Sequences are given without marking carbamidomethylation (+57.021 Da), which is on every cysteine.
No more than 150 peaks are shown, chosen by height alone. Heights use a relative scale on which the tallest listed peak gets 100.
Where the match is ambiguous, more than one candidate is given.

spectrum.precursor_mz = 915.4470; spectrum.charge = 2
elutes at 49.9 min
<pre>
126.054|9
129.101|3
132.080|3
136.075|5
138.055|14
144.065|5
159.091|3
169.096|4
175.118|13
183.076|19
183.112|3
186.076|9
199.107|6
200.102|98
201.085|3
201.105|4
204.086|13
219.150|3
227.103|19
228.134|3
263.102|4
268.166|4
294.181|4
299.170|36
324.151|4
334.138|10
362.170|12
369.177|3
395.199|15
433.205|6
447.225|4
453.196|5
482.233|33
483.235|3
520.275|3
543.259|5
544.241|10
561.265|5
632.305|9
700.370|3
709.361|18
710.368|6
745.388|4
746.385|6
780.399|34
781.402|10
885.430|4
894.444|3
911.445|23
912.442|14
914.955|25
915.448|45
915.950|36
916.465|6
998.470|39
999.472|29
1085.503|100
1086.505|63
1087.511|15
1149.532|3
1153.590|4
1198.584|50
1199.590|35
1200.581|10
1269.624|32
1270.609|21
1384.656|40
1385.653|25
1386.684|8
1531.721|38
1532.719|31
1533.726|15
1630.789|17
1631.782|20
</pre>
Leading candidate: AQVFDALSSMANISGYR
Confidence: 99%
Not ruled out: -
Formula: C79H124N22O26S
Theoretical neutral mass: 1828.8778 Da
Mass error: +0.9 ppm
Bonds covered: 13 of 16
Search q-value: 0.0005
Peak identities: immonium Y 136.075 | y(1) 175.118 | b(2)-NH3 183.076 | b(2) 200.102 | b(2) 13C 201.105 | int. QV 228.134 | int. FD 263.102 | b(3) 299.170 | int. FDA 334.138 | int. VFD 362.170 | y(3) 395.199 | int. VFDA 433.205 | int. FDAL 447.225 | y(4) 482.233 | y(4) 13C 483.235 | y(10)²⁺ 543.259 | b(5)-NH3 544.241 | b(5) 561.265 | b(6) 632.305 | y(6) 709.361 | y(6) 13C 710.368 | b(7) 745.388 | y(7) 780.399 | y(7) 13C 781.402 | y(8) 911.445 | y(8) 13C 912.442 | p²⁺ 915.448 | p²⁺ 13C 915.950 | y(9) 998.470 | y(9) 13C 999.472 | y(10) 1085.503 | y(10) 13C 1086.505 | y(10) 13C2 1087.511 | y(11) 1198.584 | y(11) 13C 1199.590 | y(12) 1269.624 | y(13) 1384.656 | y(13) 13C 1385.653 | y(14) 1531.721 | y(14) 13C 1532.719 | y(14) 13C2 1533.726 | y(15) 1630.789 | y(15) 13C 1631.782

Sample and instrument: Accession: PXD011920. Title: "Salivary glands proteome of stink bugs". Digest: trypsin. Analysis was carried out on Q Exactive Plus.